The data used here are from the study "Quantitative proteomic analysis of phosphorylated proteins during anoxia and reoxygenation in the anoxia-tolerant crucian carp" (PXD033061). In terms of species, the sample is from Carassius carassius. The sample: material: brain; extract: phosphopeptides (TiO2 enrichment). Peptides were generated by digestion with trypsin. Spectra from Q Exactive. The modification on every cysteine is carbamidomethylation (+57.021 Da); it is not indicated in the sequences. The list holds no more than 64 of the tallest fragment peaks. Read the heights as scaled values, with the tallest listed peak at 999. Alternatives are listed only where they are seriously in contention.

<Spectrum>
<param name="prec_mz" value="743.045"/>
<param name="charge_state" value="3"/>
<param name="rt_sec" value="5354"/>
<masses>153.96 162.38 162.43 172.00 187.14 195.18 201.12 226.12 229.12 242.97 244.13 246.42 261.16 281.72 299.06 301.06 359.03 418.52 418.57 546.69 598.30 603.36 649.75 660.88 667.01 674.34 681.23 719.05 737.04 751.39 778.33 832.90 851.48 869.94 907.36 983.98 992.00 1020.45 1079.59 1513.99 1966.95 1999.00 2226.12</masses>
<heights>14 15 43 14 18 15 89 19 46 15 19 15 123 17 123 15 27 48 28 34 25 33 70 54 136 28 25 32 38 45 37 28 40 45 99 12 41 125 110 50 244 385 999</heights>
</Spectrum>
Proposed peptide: VEPLRNELQKLEDDATDNK
Confidence in the match: 0.90
Runners-up: nothing close
PTMs: none
Calculated monoisotopic mass: 2226.1128 Da
Cleavages seen: 6 of 18
Neutral mass: 2226.113 Da
Explained peaks: 1999.00 [y17], 1966.95 [b17], 667.01 [y17^3], 1020.45 [y9], 261.16 [y2], 1079.59 [b9], 907.36 [y8], 201.12 [a2], 660.88 [b11^2], 229.12 [b2], 737.04 [prec-H2O^3], 778.33 [y7], 244.13 [y2-NH3], 983.98 [b17^2]